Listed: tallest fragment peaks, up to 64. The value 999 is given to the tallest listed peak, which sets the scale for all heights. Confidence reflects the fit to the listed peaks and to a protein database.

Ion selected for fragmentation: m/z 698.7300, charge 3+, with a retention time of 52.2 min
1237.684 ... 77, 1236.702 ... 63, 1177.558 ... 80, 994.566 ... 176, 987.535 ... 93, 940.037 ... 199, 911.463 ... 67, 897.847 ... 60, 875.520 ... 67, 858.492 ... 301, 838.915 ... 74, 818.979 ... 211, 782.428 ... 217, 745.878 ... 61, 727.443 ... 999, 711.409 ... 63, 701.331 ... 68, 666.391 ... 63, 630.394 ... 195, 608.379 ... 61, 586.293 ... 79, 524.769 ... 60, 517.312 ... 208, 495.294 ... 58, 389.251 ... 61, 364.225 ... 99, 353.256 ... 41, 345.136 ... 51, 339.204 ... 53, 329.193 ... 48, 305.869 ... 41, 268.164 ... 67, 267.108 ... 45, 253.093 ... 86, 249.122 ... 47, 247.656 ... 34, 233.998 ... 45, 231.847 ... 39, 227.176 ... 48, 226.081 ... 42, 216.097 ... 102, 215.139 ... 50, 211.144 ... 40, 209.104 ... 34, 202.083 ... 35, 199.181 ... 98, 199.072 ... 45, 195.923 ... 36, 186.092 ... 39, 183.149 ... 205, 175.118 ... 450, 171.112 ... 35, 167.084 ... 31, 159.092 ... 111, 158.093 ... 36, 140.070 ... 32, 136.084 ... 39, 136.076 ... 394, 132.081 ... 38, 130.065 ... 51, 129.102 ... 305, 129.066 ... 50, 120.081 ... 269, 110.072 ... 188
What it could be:
1) TNQ[+0.9840]LLRPLGIEMPLQTLR (prob. 98%)
Formula: C92H160N26O27S; Calculated monoisotopic mass: 2093.1667 Da; Precursor error: +0.7 ppm; Matched intensity: 55%; Protein: Peroxisomal sarcosine oxidase (PIPOX, Q9P0Z9); Organism: Homo sapiens; Observed mass: 2093.168 Da
Marked peaks:
1237.684 ... 77 <unknown>, 1236.702 ... 63 <b11>, 1177.558 ... 80 <unknown>, 994.566 ... 176 <b9>, 987.535 ... 93 <y8>, 940.037 ... 199 <y16^2>, 911.463 ... 67 <unknown>, 897.847 ... 60 <unknown>, 875.520 ... 67 <y15^2>, 858.492 ... 301 <y7>, 838.915 ... 74 <unknown>, 818.979 ... 211 <y14^2>, 782.428 ... 217 <unknown>, 745.878 ... 61 <unknown>, 727.443 ... 999 <y6>, 711.409 ... 63 <unknown>, 701.331 ... 68 <unknown>, 666.391 ... 63 <unknown>, 630.394 ... 195 <y5>, 608.379 ... 61 <unknown>, 586.293 ... 79 <unknown>, 524.769 ... 60 <unknown>, 517.312 ... 208 <y4>, 495.294 ... 58 <unknown>, 389.251 ... 61 <y3>, 364.225 ... 99 <y6^2>, 353.256 ... 41 <unknown>, 345.136 ... 51 <b3>, 339.204 ... 53 <int. PLQ>, 329.193 ... 48 <unknown>, 305.869 ... 41 <unknown>, 268.164 ... 67 <int. PLG>, 267.108 ... 45 <unknown>, 253.093 ... 86 <unknown>, 249.122 ... 47 <unknown>, 247.656 ... 34 <unknown>, 233.998 ... 45 <unknown>, 231.847 ... 39 <unknown>, 227.176 ... 48 <int. LL>, 226.081 ... 42 <unknown>, 216.097 ... 102 <b2>, 215.139 ... 50 <int. TL>, 211.144 ... 40 <int. PL>, 209.104 ... 34 <unknown>, 202.083 ... 35 <unknown>, 199.181 ... 98 <int. LL-28>, 199.072 ... 45 <b2-17>, 195.923 ... 36 <unknown>, 186.092 ... 39 <unknown>, 183.149 ... 205 <int. PL-28>, 175.118 ... 450 <y1>, 171.112 ... 35 <int. LG>, 167.084 ... 31 <unknown>, 159.092 ... 111 <unknown>, 158.093 ... 36 <y1-17>, 140.070 ... 32 <unknown>, 136.084 ... 39 <unknown>, 136.076 ... 394 <unknown>, 132.081 ... 38 <unknown>, 130.065 ... 51 <unknown>, 129.102 ... 305 <unknown>, 129.066 ... 50 <unknown>, 120.081 ... 269 <unknown>, 110.072 ... 188 <unknown>

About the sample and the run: Taxonomy: Homo sapiens. Acquired with HCD fragmentation.